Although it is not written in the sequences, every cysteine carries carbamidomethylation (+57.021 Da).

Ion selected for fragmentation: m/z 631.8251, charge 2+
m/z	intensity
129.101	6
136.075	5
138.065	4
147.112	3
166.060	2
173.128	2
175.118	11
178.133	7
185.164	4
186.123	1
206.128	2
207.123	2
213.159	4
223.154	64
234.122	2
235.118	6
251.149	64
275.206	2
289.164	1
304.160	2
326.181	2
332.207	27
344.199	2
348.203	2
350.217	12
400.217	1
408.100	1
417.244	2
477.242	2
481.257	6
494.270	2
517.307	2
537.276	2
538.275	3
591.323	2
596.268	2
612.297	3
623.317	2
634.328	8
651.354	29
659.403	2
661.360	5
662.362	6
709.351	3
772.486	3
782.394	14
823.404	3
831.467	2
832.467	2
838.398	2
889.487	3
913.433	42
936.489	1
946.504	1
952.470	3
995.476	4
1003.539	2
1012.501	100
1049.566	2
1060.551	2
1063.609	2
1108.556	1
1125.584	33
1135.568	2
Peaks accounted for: y1+ 175.12 | int(LV-CO) 185.16 | int(PH-CO) 207.12 | int(LV) 213.16 | a2+ 223.15 | int(PH) 235.12 | b2+ 251.15 | y2+ 304.16 | y5++ 326.18 | b3-H2O+ 332.21 | int(LVM) 344.20 | int(PHI) 348.20 | b3+ 350.22 | y3-NH3+ 400.22 | y3+ 417.24 | int(PHIE) 477.24 | b4+ 481.26 | y4-NH3+ 537.28 | b5+ 612.30 | prec-NH3++ 623.32 | y5-NH3+ 634.33 | y5+ 651.35 | b6+ 709.35 | y6+ 782.39 | y7+ 913.43 | y8-NH3+ 995.48 | y8+ 1012.50 | y9-NH3+ 1108.56 | y9+ 1125.58
Best candidate: HLVMMPHIER
Conf.: firm
Lower-ranked matches: n/a
Mods: none
Monoisotopic mass: 1261.6424 Da
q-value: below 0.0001
Species: Flavobacterium johnsoniae

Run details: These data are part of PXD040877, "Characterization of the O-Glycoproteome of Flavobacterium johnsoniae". This sample is of Flavobacterium johnsoniae UW101 origin. The sample: strain: UW101; material: soluble fraction; extract: SDS-PAGE gel bands, trypsin digest. The digest was prepared with trypsin. Acquisition instrument: Orbitrap Fusion Lumos.